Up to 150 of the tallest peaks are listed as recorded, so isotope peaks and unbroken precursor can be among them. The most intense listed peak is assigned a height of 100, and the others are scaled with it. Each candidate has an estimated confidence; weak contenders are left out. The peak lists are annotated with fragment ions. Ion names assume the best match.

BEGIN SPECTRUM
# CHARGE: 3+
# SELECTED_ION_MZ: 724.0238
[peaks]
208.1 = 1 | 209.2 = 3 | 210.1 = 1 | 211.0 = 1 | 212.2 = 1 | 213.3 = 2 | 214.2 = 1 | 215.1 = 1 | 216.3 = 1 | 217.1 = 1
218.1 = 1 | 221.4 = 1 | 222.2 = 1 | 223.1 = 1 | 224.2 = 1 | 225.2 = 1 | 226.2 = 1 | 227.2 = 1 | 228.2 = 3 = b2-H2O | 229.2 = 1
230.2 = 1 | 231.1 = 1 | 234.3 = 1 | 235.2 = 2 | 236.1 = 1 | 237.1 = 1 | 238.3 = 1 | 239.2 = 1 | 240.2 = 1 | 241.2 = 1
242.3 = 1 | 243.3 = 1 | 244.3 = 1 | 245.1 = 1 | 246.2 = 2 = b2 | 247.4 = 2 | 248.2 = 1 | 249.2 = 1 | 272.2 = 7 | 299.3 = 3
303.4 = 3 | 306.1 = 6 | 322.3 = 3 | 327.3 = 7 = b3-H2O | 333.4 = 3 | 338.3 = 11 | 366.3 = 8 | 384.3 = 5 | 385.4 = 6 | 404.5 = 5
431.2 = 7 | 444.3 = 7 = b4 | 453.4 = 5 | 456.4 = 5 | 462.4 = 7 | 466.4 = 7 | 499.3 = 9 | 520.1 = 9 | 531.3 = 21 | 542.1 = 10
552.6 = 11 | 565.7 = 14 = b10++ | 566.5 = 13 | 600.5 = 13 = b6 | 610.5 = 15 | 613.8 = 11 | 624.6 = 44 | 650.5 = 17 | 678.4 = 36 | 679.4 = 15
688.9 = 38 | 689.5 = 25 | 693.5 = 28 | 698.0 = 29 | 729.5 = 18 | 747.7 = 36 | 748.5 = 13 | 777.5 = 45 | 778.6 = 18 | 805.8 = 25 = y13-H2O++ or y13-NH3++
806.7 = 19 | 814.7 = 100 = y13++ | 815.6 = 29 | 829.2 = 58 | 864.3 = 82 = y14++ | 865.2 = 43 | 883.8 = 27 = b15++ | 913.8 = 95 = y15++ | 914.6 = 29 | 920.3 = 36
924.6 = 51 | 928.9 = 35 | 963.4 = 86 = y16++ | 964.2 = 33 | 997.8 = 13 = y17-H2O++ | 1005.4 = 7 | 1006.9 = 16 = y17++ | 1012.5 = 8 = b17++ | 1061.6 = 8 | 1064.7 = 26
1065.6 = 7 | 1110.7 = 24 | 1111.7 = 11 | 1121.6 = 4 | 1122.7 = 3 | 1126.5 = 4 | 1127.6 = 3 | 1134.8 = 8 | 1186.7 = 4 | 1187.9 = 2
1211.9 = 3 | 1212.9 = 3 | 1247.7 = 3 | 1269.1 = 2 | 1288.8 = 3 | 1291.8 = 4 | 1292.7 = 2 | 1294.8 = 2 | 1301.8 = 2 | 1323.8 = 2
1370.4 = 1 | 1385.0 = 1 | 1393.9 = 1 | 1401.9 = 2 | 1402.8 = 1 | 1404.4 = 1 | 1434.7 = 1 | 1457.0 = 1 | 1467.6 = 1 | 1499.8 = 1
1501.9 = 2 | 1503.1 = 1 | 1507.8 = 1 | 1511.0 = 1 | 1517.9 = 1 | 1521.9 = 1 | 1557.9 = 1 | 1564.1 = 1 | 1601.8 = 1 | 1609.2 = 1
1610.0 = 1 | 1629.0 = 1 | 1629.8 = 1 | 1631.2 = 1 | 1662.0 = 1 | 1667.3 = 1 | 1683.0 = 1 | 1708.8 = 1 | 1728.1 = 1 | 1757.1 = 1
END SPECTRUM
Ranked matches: {"(+57.02)-TSVVVGTWNQEEHIEWAK": "medium"}
Neutral mass: 2169.050 Da

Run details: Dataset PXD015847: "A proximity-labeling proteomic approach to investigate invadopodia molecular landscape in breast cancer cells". Sample origin: Homo sapiens. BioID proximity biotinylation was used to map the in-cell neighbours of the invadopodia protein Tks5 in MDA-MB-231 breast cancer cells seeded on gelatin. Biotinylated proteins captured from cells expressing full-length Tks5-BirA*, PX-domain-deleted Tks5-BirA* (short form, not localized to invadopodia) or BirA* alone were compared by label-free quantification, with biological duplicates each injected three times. Sample details: strain: MDA-MB-231; material: cells; extract: avidin pulldown of biotinylated proteins. Digestion enzyme: trypsin. Measurements were performed with LTQ Orbitrap Velos as the instrument. Fragment tolerance: 0.5 m/z.